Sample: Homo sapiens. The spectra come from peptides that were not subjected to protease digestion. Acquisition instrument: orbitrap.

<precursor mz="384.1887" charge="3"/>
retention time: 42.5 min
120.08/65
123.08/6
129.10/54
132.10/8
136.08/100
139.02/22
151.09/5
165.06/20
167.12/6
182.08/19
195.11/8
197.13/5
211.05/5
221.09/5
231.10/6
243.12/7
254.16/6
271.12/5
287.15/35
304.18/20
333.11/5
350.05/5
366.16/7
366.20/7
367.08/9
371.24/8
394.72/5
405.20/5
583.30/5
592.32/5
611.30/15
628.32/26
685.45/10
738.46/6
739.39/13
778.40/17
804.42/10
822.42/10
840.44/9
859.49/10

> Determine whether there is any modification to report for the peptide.
Negative.

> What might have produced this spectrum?
FRYSGKTEY
Confidence in the match: 99%

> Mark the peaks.
120.08 -> F immonium; 136.08 -> Y immonium; 182.08 -> y1; 231.10 -> int(TE); 287.15 -> b2-NH3; 304.18 -> b2; 583.30 -> a5; 611.30 -> b5; 739.39 -> b6; 822.42 -> b7-H2O; 840.44 -> b7

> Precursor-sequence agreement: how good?
m/z (calc) = 384.1891; error = -1.0 ppm.

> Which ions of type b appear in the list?
b2, b5, b6 and b7.